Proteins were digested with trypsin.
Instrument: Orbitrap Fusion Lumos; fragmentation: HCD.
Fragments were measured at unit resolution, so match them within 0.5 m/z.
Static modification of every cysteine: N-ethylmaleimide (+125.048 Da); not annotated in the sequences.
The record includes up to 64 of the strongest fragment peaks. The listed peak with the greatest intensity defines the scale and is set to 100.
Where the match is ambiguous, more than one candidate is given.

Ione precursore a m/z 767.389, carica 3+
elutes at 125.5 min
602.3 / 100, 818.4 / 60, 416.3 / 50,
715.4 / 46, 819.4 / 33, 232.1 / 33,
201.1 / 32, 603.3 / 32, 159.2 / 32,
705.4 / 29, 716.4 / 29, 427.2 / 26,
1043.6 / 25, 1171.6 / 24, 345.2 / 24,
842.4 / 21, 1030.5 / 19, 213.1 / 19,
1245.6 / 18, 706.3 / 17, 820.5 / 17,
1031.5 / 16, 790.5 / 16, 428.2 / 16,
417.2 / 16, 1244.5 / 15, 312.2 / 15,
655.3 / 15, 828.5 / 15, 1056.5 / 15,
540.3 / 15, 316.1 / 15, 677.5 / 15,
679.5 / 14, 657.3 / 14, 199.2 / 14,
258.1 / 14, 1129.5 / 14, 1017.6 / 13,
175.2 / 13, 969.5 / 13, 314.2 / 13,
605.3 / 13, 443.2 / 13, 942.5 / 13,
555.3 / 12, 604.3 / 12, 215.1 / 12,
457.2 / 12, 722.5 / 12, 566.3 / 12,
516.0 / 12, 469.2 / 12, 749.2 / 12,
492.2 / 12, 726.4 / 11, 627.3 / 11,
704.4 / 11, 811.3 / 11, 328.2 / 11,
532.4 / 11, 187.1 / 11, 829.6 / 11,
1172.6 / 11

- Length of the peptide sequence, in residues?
  A total of 19 residues.

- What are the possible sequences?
  LPVM[Oxidation]TM[Oxidation]IPDVDCLLWAIGR, probability 99%

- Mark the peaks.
  y5 = 602.3 | b7 = 818.4 | y4 = 416.3 | y6 = 715.4 | b7 13C = 819.4 | y2 = 232.1 | y5 13C = 603.3 | W immonium = 159.2 | b6 = 705.4 | y9 = 1171.6 | y3 = 345.2 | b9 = 1030.5 | b6 13C = 706.3 | b9 13C = 1031.5 | y4 13C = 417.2 | b11 = 1244.5 | y7 = 828.5 | y8 = 1056.5 | b5-H2O = 540.3 | b10 = 1129.5 | y1 = 175.2 | b16-H2O²⁺ = 969.5 | y2-NH3 = 215.1 | b4 = 457.2 | b9²⁺ = 516.0 | y3-NH3 = 328.2 | y9 13C = 1172.6